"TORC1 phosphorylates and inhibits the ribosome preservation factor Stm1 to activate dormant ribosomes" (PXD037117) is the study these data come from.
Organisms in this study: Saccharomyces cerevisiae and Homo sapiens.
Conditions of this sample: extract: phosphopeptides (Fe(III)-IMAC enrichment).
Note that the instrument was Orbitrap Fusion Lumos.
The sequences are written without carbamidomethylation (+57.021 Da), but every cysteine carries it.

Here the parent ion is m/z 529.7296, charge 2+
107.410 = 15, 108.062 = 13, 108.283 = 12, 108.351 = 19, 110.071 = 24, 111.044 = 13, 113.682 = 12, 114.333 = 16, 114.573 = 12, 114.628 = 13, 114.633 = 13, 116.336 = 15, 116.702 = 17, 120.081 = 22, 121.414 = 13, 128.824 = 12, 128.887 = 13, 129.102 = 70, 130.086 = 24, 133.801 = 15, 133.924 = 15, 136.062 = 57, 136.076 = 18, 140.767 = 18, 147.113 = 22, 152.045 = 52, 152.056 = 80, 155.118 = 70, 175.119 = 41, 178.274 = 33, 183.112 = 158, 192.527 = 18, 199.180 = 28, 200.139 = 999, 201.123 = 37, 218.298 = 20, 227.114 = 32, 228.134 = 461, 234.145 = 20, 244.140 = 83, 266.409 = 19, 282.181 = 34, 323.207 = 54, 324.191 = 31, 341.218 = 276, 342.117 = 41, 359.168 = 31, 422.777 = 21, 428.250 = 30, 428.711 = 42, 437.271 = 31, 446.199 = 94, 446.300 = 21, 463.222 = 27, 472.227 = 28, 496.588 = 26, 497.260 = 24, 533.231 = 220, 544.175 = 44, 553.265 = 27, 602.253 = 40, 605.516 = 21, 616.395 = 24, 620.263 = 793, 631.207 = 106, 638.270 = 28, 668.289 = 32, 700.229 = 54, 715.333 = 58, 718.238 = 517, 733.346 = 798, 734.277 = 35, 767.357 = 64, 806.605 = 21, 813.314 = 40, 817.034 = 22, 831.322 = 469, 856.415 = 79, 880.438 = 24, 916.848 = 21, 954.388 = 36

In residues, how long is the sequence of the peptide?
It contains 9 residues.

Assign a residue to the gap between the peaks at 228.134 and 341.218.
A difference of 113.084 is observed; it matches leucine or isoleucine (L/I), residue mass 113.084.

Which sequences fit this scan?
NLLSSSDS(+79.97)R (very likely, 95%)

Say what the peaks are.
| m/z | ion |
|---|---|
| 175.119 | y1 |
| 183.112 | int. LS-H2O |
| 200.139 | a2 |
| 201.123 | int. LS |
| 228.134 | b2 |
| 244.140 | y2-H3PO4 |
| 323.207 | b3-H2O |
| 324.191 | b3-NH3 |
| 341.218 | b3 |
| 342.117 | y2 |
| 359.168 | y3-H3PO4 |
| 428.250 | b4 |
| 446.199 | y4-H3PO4 |
| 533.231 | y5-H3PO4 |
| 544.175 | y4 |
| 620.263 | y6-H3PO4 |
| 631.207 | y5 |
| 700.229 | y6-H2O |
| 718.238 | y6 |
| 733.346 | y7-H3PO4 |
| 813.314 | y7-H2O |
| 831.322 | y7 |

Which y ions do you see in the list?
y1, y2, y4, y5, y6 and y7.